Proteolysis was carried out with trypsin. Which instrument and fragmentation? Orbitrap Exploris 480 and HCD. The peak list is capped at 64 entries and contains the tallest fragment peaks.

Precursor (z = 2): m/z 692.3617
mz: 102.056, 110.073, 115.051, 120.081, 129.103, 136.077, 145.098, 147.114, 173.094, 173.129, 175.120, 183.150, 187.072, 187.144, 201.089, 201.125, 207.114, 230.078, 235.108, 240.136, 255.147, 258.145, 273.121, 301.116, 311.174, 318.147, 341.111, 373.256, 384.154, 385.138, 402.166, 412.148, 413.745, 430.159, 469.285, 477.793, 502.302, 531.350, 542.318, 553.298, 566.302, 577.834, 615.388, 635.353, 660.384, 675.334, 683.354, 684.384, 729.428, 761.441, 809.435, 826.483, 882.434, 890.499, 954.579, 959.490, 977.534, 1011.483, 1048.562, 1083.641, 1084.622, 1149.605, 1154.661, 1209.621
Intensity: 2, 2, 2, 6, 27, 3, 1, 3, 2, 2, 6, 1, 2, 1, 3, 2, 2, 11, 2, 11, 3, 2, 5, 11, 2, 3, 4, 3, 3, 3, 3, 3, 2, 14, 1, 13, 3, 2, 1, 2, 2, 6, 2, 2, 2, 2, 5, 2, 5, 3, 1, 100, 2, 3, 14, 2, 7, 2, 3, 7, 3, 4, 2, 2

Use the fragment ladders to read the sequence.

Given a precursor m/z of 692.3617 and a charge of 2+, the neutral mass equals 1382.709 Da.

y ions: C-terminus first, starting mass water plus a proton (19.018):
y1 175.120: +156.102 = R
y3 373.256: +198.136 = a mass that would fit V + V
y4 502.302: +129.046 = E
y5 615.388: +113.086 = L/I
y6 729.428: +114.040 = N
y7 826.483: +97.055 = P
y8 954.579: +128.096 = K
y10 1154.661: +200.082 = possibly A + E (order not shown)
Step from the last y ion to MH+: 229.06 = possibly D + N (order not shown)

Reading from the N-terminal end, the b series starts at a proton (1.007):
b? 115.051: +114.044 = a mass that would fit N, or G + G
b? 230.078: +115.027 = D
b? 301.116: +71.038 = A
b? 430.159: +129.043 = E
b? 882.434: +452.275 = an unread stretch
b? 1011.483: +129.049 = E
b? 1209.621: +198.138 = a mass that would fit V + V
Last b -> MH+ - H2O (whole peptide): 156.08 = R

Sequence with mass gaps: <gap 114.044>DAEKPNLE<gap 198.138>R. I and L are not distinguished.

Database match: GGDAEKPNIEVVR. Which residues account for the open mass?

GG weighs 114.043, for the gap of 114.044.
VV weighs 198.137, for the gap of 198.138.
Whole peptide: calculated 1382.715 Da, measured 1382.709.

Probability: 0.90
Peak assignments: 175.120 -> y1+; 373.256 -> y3+; 502.302 -> y4+; 615.388 -> y5+; 729.428 -> y6+; 826.483 -> y7+; 413.745 -> y7++; 954.579 -> y8+; 477.793 -> y8++; 542.318 -> y9++; 1154.661 -> y10+; 577.834 -> y10++; 635.353 -> y11++; 115.051 -> b2+; 230.078 -> b3+; 301.116 -> b4+; 430.159 -> b5+; 882.434 -> b9+; 1011.483 -> b10+; 1209.621 -> b12+; 469.285 -> y8-NH3++; 412.148 -> b5-H2O+; 273.121 -> a4+; 402.166 -> a5+; 173.094 -> int(AE-CO); 187.072 -> int(DA); 201.089 -> int(AE); 240.136 -> int(EK-H2O); 258.145 -> int(EK); 553.298 -> int(PNIEV); 102.056 -> imm. E